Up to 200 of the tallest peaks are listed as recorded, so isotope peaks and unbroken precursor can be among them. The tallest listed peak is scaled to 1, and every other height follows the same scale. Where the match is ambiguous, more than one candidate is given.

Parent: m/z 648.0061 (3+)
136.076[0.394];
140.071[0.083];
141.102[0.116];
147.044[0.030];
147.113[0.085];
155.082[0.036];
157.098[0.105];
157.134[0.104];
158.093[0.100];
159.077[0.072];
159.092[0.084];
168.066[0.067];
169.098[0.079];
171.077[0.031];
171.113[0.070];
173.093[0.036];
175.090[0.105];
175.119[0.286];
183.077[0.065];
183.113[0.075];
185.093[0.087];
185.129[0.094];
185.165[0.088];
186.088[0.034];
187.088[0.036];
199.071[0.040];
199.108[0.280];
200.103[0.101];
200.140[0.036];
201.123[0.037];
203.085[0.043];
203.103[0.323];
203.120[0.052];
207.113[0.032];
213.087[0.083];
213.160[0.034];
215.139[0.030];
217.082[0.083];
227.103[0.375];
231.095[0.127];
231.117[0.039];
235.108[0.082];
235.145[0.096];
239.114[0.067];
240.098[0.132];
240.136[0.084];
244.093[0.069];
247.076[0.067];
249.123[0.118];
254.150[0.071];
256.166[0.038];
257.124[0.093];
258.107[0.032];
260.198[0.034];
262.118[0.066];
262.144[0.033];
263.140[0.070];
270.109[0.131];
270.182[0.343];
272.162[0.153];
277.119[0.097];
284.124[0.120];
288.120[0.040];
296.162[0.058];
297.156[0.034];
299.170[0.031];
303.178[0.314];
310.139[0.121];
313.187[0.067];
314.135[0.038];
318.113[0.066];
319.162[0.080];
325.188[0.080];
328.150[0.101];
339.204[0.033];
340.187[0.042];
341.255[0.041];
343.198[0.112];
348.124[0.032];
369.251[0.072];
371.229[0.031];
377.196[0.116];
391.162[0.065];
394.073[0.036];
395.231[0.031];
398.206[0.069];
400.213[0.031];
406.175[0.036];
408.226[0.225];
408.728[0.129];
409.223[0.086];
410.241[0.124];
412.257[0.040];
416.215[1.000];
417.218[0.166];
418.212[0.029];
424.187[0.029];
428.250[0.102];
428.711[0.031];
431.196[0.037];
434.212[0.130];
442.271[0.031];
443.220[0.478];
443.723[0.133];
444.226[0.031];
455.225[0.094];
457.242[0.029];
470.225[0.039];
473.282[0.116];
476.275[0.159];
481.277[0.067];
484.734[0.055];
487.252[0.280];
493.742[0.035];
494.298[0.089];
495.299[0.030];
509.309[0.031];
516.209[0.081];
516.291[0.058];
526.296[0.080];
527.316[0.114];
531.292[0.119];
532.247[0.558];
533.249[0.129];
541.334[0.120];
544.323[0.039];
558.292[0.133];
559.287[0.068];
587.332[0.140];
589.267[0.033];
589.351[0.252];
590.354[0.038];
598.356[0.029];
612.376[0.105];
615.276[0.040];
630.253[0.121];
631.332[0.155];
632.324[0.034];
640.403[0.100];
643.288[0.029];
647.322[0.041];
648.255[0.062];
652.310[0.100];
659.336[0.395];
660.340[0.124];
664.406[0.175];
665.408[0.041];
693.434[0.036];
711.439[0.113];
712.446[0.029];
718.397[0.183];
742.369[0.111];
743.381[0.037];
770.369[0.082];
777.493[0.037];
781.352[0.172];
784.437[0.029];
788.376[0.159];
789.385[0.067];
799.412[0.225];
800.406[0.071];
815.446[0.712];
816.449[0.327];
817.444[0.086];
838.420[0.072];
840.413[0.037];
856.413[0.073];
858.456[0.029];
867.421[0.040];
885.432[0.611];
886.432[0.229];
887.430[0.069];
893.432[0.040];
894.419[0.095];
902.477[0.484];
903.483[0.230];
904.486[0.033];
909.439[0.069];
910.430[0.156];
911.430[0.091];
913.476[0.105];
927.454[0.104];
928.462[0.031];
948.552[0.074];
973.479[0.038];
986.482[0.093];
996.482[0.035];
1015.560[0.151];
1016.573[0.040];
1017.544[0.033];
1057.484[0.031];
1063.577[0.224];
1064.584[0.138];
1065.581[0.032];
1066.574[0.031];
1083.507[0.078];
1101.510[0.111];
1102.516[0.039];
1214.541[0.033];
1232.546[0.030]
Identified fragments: 175.119 -> y1+ +R; 377.196 -> y3+ +AM; 589.351 -> y5+ +IV; 718.397 -> y6+ +E; 815.446 -> y7+ +P; 408.226 -> y7++; 902.477 -> y8+ +S; 1015.560 -> y9+ +L; 200.103 -> b2+ +QA; 313.187 -> b3+ +L; 412.257 -> b4+ +V; 526.296 -> b5+ +N; 742.369 -> b7+ +SE; 856.413 -> b8+ +N; 927.454 -> b9+ +A; 158.093 -> y1-NH3+; 183.077 -> b2-NH3+; 296.162 -> b3-NH3+; 395.231 -> b4-NH3+; 909.439 -> b9-H2O+; 910.430 -> b9-NH3+; 254.150 -> int ALS-H2O; 272.162 -> int ALS; 299.170 -> int NAL; 314.135 -> int SPE; 340.187 -> int PEI; 408.728 -> y7++ M+1; 590.354 -> y5+ M+1; 816.449 -> y7+ M+1; 903.483 -> y8+ M+1; 904.486 -> y8+ M+2; 911.430 -> b9-NH3+ M+1; 928.462 -> b9+ M+1
Call: QALVNSENALSPEIVAMR [confident, 99%]
Explained intensity: 22% | Bonds covered: 13 of 17 | Protein: Band 7 protein (Pden_4673, A1BB40) | Protein positions: 428-445 | Organism: Paracoccus denitrificans | Residues the ladder does not order: Q1-A2, S6-E7, I14-V15, A16-M17
Apparently also in the isolation window: TEDGNLGLSFLK, charge 2, m/z 647.34; its peaks: 147.113 -> y1+; 231.095 -> b2+; 260.198 -> y2+; 494.298 -> y4+; 664.406 -> y6+; 777.493 -> y7+; 948.552 -> y9+; 1063.577 -> y10+

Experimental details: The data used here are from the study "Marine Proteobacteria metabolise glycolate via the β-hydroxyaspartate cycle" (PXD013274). Organism(s): Paracoccus denitrificans PD1222. Sample conditions: strain: PD1222; material: cells; time: mid-exponential phase; extract: SDS lysate, tryptic peptides (SP3). The protein sample was treated with trypsin for digestion. Measurements were performed with Q Exactive as the instrument.